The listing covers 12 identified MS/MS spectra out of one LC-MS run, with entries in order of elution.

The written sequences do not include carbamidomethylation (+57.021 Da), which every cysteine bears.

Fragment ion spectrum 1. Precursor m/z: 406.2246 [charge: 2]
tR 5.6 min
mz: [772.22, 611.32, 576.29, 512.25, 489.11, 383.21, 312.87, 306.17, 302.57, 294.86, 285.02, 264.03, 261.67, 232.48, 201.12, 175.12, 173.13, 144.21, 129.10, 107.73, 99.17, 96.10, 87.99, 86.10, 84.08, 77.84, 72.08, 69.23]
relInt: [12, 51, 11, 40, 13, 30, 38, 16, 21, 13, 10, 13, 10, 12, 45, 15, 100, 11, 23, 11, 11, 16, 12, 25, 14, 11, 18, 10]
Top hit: SLVEHAR, 95%
Precursor error: -0.2 ppm
Fragment matches: Imm-V 72.08, Imm-L/I 86.10, a2 173.13, y1 175.12, b2 201.12, y5++ 306.17, y3 383.21, y4 512.25, y5 611.32

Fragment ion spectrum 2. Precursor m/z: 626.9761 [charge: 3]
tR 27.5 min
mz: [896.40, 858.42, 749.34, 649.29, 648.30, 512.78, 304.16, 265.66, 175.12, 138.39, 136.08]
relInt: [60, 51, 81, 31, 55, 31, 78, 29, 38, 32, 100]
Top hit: YPGRPQGQVFTSAADER, 90%
Precursor error: +2.4 ppm
Fragment matches: Imm-Y 136.08, y1 175.12, y2 304.16, y6 648.30, y7 749.34, y16++ 858.42, y8 896.40

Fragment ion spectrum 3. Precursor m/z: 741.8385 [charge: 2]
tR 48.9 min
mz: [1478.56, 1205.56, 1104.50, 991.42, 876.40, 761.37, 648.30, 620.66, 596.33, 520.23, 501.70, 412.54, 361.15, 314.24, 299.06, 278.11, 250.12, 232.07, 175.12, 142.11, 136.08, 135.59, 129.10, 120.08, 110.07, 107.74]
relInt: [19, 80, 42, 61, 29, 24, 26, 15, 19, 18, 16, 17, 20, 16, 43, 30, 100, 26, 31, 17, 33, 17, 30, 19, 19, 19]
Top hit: NYTLDDLQDETR, 99%
Precursor error: -0.7 ppm
Fragment matches: Imm-Y 136.08, y1 175.12, a2 250.12, b2 278.11, b3-H2O 361.15, y4 520.23, y5 648.30, y6 761.37, y7 876.40, y8 991.42, y9 1104.50, y10 1205.56

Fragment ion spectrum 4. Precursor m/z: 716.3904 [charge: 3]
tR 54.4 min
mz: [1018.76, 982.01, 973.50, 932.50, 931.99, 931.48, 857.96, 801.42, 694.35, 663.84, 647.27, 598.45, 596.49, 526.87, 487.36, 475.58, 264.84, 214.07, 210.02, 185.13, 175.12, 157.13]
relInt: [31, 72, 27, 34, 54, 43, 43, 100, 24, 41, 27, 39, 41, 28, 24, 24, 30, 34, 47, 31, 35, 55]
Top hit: ALTFLTNVTEKAEAVPMRR, 90%
Precursor error: -3.5 ppm
Fragment matches: a2 157.13, y1 175.12, b2 185.13, y14++ 801.42, y15++ 857.96, y16++ 931.48, y16++ iso1 931.99, y17-NH3++ 973.50, y17++ 982.01

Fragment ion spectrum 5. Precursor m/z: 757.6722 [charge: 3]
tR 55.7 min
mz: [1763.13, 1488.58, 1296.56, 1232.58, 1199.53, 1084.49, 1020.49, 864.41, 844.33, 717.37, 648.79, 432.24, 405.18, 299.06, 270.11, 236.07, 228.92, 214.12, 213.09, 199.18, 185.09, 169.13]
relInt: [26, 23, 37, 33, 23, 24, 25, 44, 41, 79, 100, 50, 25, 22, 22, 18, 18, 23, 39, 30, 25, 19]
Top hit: TGTATDEEGIPDGYM(ox)GLDVGEK, 90%
Precursor error: +2.3 ppm
Fragment matches: int(PD-CO) 185.09, int(PD) 213.09, int(PDG) 270.11, y4 432.24, y12++ 648.79, y7 717.37, b9-H2O 844.33, y8 864.41, y10 1084.49, y11 1199.53, y12-CH4SO 1232.58, y12 1296.56

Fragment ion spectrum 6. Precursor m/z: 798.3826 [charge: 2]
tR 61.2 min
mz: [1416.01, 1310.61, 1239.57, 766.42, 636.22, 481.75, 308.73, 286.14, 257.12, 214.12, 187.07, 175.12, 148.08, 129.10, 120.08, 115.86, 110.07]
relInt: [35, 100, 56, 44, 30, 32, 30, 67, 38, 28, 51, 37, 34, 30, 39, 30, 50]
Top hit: DAVAGSDDVESVLYR, 90%
Precursor error: +2.0 ppm
Fragment matches: y1 175.12, b2 187.07, b3 286.14, y8-H2O++ 481.75, y6 766.42, y11 1239.57, y12 1310.61

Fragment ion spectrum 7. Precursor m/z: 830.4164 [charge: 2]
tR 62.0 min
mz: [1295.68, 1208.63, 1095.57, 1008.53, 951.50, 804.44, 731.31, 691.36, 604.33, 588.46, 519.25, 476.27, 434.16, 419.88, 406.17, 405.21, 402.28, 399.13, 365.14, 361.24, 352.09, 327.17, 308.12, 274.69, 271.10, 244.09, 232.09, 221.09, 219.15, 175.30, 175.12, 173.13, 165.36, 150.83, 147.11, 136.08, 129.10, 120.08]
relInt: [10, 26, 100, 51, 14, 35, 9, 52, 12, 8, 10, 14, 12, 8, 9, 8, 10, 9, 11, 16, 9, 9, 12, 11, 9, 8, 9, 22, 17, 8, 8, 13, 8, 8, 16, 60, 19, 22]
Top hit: YGSGSLSGFISQDTLK, 99%
Precursor error: +1.9 ppm
Fragment matches: Imm-F 120.08, y1-H2O 129.10, Imm-Y 136.08, y1 147.11, b2 221.09, int(SGS) 232.09, int(QD) 244.09, b3 308.12, y3 361.24, b4 365.14, int(LSGF) 405.21, b5-H2O 434.16, y4 476.27, y5 604.33, y6 691.36, y7 804.44, y8 951.50, y9 1008.53, y10 1095.57, y11 1208.63, y12 1295.68

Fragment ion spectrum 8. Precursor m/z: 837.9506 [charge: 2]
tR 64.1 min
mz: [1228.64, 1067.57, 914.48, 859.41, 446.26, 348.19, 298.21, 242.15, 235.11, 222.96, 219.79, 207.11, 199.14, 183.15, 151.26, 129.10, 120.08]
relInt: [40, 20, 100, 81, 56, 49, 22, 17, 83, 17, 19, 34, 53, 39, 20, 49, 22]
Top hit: AYLVGGSIPELEPTTK, 90%
Precursor error: -0.6 ppm
Fragment matches: y1-H2O 129.10, a2 207.11, b2 235.11, b3 348.19, y4 446.26, y8 914.48, y12 1228.64

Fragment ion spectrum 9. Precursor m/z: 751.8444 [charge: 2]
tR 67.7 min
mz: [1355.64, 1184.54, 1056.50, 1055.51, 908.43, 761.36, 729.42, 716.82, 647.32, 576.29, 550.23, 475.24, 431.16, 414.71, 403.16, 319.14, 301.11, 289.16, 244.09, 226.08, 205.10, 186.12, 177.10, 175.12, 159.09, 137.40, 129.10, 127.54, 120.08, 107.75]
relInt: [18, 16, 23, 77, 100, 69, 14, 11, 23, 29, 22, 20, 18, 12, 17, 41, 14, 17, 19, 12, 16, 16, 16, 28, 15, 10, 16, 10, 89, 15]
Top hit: FGNEFFNATWNR, 99%
Precursor error: +0.3 ppm
Fragment matches: Imm-F 120.08, Imm-W 159.09, y1 175.12, a2 177.10, b2 205.10, int(NE-H2O) 226.08, int(NE) 244.09, y2 289.16, int(GNE) 301.11, b3 319.14, b4-NH3 431.16, y3 475.24, y4 576.29, y5 647.32, y6 761.36, y7 908.43, y8 1055.51, y9 1184.54, y11 1355.64

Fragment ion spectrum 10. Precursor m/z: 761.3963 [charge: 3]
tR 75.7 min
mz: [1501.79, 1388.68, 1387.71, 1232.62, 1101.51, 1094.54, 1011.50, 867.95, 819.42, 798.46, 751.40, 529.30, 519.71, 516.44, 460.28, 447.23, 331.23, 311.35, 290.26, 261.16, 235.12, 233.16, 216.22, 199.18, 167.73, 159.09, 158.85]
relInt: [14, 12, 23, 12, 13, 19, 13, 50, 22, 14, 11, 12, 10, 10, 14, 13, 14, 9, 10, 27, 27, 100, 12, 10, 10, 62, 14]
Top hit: FIWTPHLGVHSFVWDEALK, 90%
Precursor error: -0.6 ppm
Fragment matches: Imm-W 159.09, a2 233.16, int(PH) 235.12, b2 261.16, y3 331.23, b3 447.23, y4 460.28, y14++ 819.42, y15++ 867.95, y17++ 1011.50, y9 1094.54, y12 1387.71

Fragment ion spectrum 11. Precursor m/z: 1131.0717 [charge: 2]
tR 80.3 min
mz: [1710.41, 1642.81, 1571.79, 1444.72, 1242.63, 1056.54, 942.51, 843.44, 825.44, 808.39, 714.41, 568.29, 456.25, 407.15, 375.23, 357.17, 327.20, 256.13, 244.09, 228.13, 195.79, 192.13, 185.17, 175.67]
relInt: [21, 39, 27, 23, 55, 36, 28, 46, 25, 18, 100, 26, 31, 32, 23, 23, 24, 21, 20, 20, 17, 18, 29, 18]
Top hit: VINEYAESIWNVEPLEVEK, 99%
Precursor error: +1.1 ppm
Fragment matches: a2 185.17, int(IN) 228.13, int(NE) 244.09, b3 327.20, y3 375.23, int(NEY) 407.15, b4 456.25, y6 714.41, y7-H2O 825.44, y7 843.44, y8 942.51, y9 1056.54, y10 1242.63, y13 1571.79, y14 1642.81

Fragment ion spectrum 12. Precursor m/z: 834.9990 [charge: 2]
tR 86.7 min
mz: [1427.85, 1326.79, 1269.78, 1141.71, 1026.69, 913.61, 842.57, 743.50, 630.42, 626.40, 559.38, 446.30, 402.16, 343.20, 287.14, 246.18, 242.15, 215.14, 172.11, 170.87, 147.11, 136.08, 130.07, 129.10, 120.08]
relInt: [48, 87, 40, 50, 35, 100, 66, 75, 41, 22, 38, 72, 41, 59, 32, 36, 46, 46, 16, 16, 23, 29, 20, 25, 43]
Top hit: GAITGQDLAVLALSIVK, 99%
Precursor error: +0.8 ppm
Fragment matches: y1-H2O 129.10, y1 147.11, int(IT) 215.14, b3 242.15, y2 246.18, int(TGQ) 287.14, b4 343.20, int(TGQD) 402.16, y4 446.30, y5 559.38, y6 630.42, y7 743.50, y8 842.57, y9 913.61, y10 1026.69, y11 1141.71, y12 1269.78, y13 1326.79, y14 1427.85

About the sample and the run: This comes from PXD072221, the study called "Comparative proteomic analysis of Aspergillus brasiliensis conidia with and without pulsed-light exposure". The biological source of the sample is Aspergillus brasiliensis CBS 101740. Shotgun proteomics compared Aspergillus brasiliensis conidia exposed to a high-fluence pulsed-light treatment (xenon lamp) with untreated conidia, to assess molecular alterations such as oxidative damage. Four biological replicates per condition, label-free. The proteins were cleaved with trypsin. Acquisition instrument: Q Exactive HF.